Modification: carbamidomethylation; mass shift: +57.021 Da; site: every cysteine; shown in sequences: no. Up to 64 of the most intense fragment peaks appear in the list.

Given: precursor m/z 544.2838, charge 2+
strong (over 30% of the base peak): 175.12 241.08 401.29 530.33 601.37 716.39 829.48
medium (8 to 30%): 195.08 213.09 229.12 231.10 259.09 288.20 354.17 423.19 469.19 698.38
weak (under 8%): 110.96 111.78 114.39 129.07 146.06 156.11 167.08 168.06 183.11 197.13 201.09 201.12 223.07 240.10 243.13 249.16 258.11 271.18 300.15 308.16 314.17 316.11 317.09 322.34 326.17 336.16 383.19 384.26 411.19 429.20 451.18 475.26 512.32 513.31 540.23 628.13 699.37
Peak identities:
* 175.12 = y(1) +R
* 288.20 = y(2) +L
* 401.29 = y(3) +L
* 530.33 = y(4) +E
* 601.37 = y(5) +A
* 716.39 = y(6) +D
* 829.48 = y(7) +L
* 259.09 = b(2) +EQ(deam)
* 271.18 = y(2)-NH3
* 384.26 = y(3)-NH3
* 512.32 = y(4)-H2O
* 698.38 = y(6)-H2O
* 241.08 = b(2)-H2O
* 354.17 = b(3)-H2O
* 469.19 = b(4)-H2O
* 540.23 = b(5)-H2O
* 231.10 = a(2)
* 201.09 = int AE
* 201.12 = int LD-CO
* 229.12 = int LD
* 243.13 = int Q(deam)L
* 300.15 = int LDA
* 314.17 = int AEL
* 316.11 = int DAE
* 429.20 = int Q(deam)LDA
Potential peptides:
- EQ(deam)LDAELLR [0.99]
Mods: deamidation on Q2
Elemental formula: C46H78N12O18
Mass error: -2.4 ppm
Matched intensity: 85%
Cleavages seen: 7 of 8
Source protein: DNA-directed RNA polymerase I subunit RPA43 (POLR1F, Q3B726)
Protein positions: 73-81
Observed mass: 1086.553 Da

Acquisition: The sample comes from Homo sapiens. Digestion protease: trypsin. The method of fragmentation was HCD.